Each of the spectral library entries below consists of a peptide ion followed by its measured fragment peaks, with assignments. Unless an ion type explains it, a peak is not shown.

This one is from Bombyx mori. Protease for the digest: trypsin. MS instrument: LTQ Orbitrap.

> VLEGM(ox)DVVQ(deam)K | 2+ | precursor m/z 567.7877
185.16 : 15 a2
213.16 : 7 b2
375.22 : 11 y3
461.71 : 11 y8 2+
518.25 : 16 y9 2+
760.35 : 6 b7
793.37 : 43 y7
859.42 : 6 b8
904.41 : 12 y8-H2O
922.42 : 100 y8
988.46 : 6 b9
Confidence: 98%

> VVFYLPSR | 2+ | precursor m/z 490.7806
171.15 : 9 a2
359.20 : 21 y3
391.71 : 17 y6 2+
472.29 : 17 y4
622.36 : 17 b5
635.35 : 32 y5
782.42 : 100 y6
Confidence: 98%

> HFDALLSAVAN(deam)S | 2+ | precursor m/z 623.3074
274.10 : 25 y3-H2O
419.22 : 12 b8-H2O 2+
477.75 : 65 b9 2+
513.27 : 46 b10 2+
549.25 : 19 y6
570.79 : 42 b11 2+
584.28 : 12 b5
697.36 : 39 b6
784.40 : 13 b7
855.43 : 46 b8
954.50 : 100 b9
1025.54 : 52 b10
Confidence: 99%

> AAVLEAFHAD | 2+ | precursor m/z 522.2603
242.15 : 11 b3
342.14 : 26 y3
355.23 : 13 b4
451.22 : 58 y8 2+
484.27 : 26 b5
489.21 : 42 y4
555.31 : 25 b6
560.24 : 54 y5
689.29 : 100 y6
702.38 : 28 b7
802.37 : 86 y7
839.44 : 32 b8
901.44 : 32 y8
Confidence: 99%